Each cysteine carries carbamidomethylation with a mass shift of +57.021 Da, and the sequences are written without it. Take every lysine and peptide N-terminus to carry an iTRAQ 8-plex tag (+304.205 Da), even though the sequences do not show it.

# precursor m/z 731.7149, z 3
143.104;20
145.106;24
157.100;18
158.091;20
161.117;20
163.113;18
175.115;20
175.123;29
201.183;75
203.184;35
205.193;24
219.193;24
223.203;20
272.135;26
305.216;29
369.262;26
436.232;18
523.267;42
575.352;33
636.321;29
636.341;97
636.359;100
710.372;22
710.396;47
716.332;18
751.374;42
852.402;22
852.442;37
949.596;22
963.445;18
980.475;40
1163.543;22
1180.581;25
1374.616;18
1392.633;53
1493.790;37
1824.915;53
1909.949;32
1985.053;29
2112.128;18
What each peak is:
  436.232 y3
  523.267 y4
  636.341 y5
  751.374 y6
  980.475 y8
  1180.581 y10
  369.262 b1^2+
  158.091 y1-17
  272.135 y2-17
  963.445 y8-17
  1163.543 y10-17
  949.596 b3-64
  305.216 whole tag
Best match: KM(+15.99)EAEQTDLSFNR
P(correct): 99%
Theoretical neutral mass: 2192.1357 Da
Precursor error: -5.8 ppm
Intensity explained: 33%
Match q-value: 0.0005
Source protein: Beta-2-microglobulin (B2M, Q5MGS7)
Position in protein: 65-77
Taxon: Felis catus
Measured neutral mass: 2192.123 Da

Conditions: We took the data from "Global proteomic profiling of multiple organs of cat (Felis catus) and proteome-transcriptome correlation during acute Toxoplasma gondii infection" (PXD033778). This sample is of Felis catus origin. Recorded for this sample: time: 7 days post-infection. Protease for the digest: trypsin. What were the spectra measured on? TripleTOF 5600.